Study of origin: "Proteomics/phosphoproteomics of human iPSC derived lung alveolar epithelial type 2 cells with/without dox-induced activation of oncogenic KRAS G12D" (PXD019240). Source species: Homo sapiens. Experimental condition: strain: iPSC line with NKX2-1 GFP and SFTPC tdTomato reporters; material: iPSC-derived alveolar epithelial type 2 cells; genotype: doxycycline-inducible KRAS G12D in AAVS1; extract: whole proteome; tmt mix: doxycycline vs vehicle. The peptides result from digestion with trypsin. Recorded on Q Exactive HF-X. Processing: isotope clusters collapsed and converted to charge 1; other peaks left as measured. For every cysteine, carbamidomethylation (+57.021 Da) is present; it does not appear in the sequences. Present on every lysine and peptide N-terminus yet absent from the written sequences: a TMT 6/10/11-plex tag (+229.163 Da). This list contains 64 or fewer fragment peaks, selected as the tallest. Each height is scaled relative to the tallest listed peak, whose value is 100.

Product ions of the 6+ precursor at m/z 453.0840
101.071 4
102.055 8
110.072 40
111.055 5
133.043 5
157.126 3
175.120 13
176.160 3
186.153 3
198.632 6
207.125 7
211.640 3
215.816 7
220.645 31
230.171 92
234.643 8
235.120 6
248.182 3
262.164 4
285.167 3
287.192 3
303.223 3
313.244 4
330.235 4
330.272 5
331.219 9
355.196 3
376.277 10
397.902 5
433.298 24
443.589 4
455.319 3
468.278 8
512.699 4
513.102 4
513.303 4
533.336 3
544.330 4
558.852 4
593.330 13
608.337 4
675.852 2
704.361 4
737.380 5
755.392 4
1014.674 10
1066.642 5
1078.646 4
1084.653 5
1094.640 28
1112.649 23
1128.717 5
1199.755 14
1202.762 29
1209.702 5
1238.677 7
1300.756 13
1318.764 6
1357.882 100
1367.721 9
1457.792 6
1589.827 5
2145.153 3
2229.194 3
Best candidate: THTGEKPHECKQCGK
Probability: 99%
Also possible: -
Chemical formula: C104[13C]16H197N29[15N]4O33S2; Precursor mass error: -0.3 ppm; Intensity explained: 51%; Neutral mass: 2712.460 Da
Matched peaks: 230.171 = intact tag, 110.072 = immonium H, 1094.640 = b6-H2O, 433.298 = y2, 1112.649 = b6, 593.330 = y3, 376.277 = y1, 1367.721 = y7, 331.219 = b1, 234.643 = b2²⁺, 102.055 = immonium E, 468.278 = b2, 1238.677 = y6, 1457.792 = b9-H2O, 737.380 = b5-H2O, 133.043 = immonium C(cam), 1209.702 = b7, 1084.653 = a6, 1078.646 = y5, 608.337 = b4-H2O, 704.361 = y4-NH3, 755.392 = b5, 101.071 = immonium Q, 544.330 = int(GEK), 2145.153 = y12, 303.223 = a1, 285.167 = b3²⁺, 2229.194 = y13-NH3, 675.852 = y7-NH3²⁺